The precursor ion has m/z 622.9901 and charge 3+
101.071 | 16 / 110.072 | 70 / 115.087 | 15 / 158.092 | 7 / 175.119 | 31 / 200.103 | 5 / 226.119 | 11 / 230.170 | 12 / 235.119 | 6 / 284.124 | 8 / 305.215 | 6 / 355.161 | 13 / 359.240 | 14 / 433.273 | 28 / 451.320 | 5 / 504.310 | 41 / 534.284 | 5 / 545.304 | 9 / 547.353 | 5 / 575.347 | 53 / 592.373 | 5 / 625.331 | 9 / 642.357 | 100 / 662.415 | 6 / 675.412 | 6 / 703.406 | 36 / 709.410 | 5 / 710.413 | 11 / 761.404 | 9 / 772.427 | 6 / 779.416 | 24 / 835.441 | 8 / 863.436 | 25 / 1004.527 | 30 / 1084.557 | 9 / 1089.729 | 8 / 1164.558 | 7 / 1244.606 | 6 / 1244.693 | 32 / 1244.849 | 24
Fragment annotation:
mz,ion
101.07,Q immonium
110.07,H immonium
158.09,y1-17
175.12,y1
200.10,int(AQ)
226.12,int(PQ)
235.12,int(HP)
284.12,int(PGE)
305.22,intact tag
355.16,int(PGEA)
359.24,y3
433.27,b1
504.31,b2
545.30,y5
547.35,a3
575.35,b3
625.33,y6-17
642.36,y6
675.41,a4
703.41,b4
761.40,y7-18
779.42,y7
835.44,a5
863.44,b5
1004.53,y9
1164.56,y10
Proposed sequence: [TMTpro]-QAAQC[Carbamidomethyl]PQHPGEALR (99%)
Formula: C72[13C]7H128N24[15N]2O24S | Calculated mass: 1865.9491 Da | Explained intensity: 79% | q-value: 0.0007 | Protein match: E3 ubiquitin-protein ligase TRIM56 (TRIM56, Q9BRZ2)

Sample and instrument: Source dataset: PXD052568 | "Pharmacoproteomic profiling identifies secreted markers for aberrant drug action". The origin of the sample is Homo sapiens. Sample conditions: strain: HepaRG. Protein cleavage by trypsin.